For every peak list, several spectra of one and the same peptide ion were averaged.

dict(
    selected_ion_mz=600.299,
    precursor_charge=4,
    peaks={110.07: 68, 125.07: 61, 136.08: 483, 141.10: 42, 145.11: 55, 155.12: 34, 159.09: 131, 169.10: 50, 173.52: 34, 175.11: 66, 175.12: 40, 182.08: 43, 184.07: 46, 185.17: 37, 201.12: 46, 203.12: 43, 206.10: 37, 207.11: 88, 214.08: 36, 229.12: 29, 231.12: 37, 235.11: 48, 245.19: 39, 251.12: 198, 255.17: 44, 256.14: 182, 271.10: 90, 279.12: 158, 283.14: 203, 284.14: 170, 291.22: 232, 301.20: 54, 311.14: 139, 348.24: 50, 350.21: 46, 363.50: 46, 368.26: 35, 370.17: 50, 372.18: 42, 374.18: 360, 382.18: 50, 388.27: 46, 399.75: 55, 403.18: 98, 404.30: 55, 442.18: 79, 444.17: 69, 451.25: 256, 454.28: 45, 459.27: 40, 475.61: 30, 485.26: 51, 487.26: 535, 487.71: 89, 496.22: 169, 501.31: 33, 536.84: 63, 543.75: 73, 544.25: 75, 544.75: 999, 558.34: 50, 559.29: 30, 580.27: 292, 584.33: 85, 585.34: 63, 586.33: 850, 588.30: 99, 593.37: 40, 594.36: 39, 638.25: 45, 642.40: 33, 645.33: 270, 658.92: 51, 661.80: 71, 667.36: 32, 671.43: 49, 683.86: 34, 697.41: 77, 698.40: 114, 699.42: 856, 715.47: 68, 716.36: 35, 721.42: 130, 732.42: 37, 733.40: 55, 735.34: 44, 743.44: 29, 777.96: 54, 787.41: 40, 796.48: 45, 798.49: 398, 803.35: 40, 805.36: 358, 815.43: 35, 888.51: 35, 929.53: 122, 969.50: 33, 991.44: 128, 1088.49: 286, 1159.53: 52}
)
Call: (itraq4)-NDIVLVMFYAPWC(cam)GHC(cam)K(itraq4) - 99%
PTMs: an iTRAQ 4-plex tag on the N-terminus, carbamidomethylation on C13, carbamidomethylation on C16 and an iTRAQ 4-plex tag on K17; Molecular formula: C104[13C]6H164N26[15N]2O26S3; Theoretical neutral mass: 2397.1676 Da
Peak assignments: 544.75 = y7++ | 699.42 = b5+ | 586.33 = b4+ | 487.26 = b3+ | 136.08 = imm Y | 798.49 = b6+ | 374.18 = b2+ | 805.36 = y5+ | 580.27 = y8++ | 1088.49 = y7+ | 645.33 = y4+ | 451.25 = y2+ | 291.22 = y1+ | 283.14 = internal FY-CO | 251.12 = internal MF-CO | 256.14 = internal PW-CO | 284.14 = internal PW | 496.22 = y6++ | 279.12 = internal MF | 311.14 = internal FY | 159.09 = imm W | 991.44 = y6+ | 929.53 = b7+ | 588.30 = y3+ | 403.18 = y5++ | 487.71 = y6-NH3++ | 207.11 = internal YA-CO | 442.18 = internal MFY | 661.80 = y9++ | 444.17 = internal PWC(cam) | 110.07 = imm H | 145.11 = intact tag | 1159.53 = y8+ | 169.10 = internal AP | 558.34 = a4+ | 382.18 = internal FYA | 671.43 = a5+ | 235.11 = internal YA | 201.12 = internal DI-CO | 363.50 = y7+++ | 638.25 = internal PWC(cam)GH | 735.34 = y10++ | 203.12 = internal VM-CO | 141.10 = internal AP-CO | 459.27 = a3+ | 231.12 = internal VM | 229.12 = internal DI

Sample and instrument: The origin of the sample is Plasmodium falciparum. Fragmentation | HCD.